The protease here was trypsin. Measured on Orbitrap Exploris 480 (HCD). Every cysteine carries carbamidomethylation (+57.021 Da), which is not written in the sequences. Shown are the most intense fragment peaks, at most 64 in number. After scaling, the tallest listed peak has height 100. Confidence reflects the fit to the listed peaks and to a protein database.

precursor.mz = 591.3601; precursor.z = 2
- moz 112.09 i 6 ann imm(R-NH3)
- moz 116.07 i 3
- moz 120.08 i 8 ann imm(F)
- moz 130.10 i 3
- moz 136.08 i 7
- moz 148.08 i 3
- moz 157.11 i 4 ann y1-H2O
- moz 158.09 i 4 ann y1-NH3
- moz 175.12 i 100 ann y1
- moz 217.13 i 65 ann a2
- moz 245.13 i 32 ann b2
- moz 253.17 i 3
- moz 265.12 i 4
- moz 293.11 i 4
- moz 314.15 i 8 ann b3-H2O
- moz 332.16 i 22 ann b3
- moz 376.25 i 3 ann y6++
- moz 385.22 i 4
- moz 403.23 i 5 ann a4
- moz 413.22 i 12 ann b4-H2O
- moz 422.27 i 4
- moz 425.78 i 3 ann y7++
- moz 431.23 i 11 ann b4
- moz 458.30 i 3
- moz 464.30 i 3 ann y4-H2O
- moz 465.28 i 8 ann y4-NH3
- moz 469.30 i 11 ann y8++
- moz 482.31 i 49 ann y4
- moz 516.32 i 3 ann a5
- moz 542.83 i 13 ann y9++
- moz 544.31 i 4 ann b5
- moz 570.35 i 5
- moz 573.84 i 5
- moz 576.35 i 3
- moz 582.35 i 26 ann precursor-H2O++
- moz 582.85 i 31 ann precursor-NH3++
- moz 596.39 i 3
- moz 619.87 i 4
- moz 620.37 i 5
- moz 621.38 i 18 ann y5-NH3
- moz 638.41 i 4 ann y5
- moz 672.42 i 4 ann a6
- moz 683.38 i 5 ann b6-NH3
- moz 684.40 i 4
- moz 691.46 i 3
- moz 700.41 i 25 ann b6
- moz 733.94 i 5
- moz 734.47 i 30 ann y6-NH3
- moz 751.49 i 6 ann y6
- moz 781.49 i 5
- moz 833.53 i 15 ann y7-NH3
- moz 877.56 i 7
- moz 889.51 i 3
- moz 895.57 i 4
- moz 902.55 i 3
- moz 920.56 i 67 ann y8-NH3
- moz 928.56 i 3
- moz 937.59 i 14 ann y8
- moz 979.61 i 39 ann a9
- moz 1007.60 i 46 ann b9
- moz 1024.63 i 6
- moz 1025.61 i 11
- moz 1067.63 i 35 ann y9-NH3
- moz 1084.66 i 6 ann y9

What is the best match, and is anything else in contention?
PFSVIRPPLR
ID confidence: very strong

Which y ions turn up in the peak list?
y1, y4, y5, y6, y7, y8 and y9.

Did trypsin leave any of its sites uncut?
Count: 0.

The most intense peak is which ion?
The ion y1 gives the peak at m/z 175.12; it corresponds to the last residue (R), charge 1+.